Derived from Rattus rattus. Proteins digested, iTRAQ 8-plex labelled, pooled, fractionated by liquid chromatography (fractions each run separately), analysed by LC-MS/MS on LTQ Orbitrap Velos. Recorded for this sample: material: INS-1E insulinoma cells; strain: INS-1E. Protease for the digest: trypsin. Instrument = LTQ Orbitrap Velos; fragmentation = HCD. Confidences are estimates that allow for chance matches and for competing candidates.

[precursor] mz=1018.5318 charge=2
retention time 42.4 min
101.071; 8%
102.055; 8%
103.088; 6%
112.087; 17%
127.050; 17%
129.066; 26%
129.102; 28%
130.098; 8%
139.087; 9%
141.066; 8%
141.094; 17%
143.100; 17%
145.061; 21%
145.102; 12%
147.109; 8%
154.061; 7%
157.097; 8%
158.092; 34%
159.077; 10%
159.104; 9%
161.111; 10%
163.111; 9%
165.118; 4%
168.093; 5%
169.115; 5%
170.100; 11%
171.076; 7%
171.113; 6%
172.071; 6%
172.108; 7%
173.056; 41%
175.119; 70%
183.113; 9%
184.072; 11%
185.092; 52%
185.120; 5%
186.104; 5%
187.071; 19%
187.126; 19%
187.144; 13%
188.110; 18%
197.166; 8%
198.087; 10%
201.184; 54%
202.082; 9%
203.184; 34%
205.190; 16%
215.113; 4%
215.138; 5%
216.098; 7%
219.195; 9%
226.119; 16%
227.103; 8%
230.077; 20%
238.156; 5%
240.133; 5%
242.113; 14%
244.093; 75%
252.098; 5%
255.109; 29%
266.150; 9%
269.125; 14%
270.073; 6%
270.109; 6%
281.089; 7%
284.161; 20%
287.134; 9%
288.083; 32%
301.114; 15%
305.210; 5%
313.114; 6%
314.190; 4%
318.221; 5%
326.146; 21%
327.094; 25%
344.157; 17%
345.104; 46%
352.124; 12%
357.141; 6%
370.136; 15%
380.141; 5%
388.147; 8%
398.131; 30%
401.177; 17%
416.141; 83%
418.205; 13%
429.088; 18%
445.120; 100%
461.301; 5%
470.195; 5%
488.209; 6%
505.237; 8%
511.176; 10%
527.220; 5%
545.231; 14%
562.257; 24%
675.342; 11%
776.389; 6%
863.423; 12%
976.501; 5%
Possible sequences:
#1 [Acetyl]-AAGDGDVK[iTRAQ8plex]LSTLGSGGER (0.99)
Mods: acetylation on the N-terminus and an iTRAQ 8-plex tag on K8; Formula: C77[13C]7H142N25[15N]O32; Explained intensity: 36%; Bond coverage: 11 of 17; Measured neutral mass: 2035.049 Da
Ion assignments:
- AGD internal, 244.093
- y(1), 175.119
- b(2), 185.092
- GDGD internal, 345.104
- y(1)-NH3, 158.092
- DGD internal, 288.083
- y(6), 562.257
- GDG internal, 230.077
- y(3)-NH3, 344.157
- y(4)-NH3, 401.177
- imm. R-NH3, 112.087
- AGDG internal, 301.114
- y(6)-NH3, 545.231
- b(3), 242.113
- y(4), 418.205
- y(9), 863.423
- y(7), 675.342
- GSG-H2O internal, 184.072
- b(6)-H2O, 511.176
- GSG internal, 202.082
- y(2)-NH3, 287.134
- imm. E, 102.055
- a(2), 157.097
- y(5), 505.237
- y(8), 776.389
- y(5)-NH3, 488.209
- b(4), 357.141
- tag ion, 305.210
- y(10), 976.501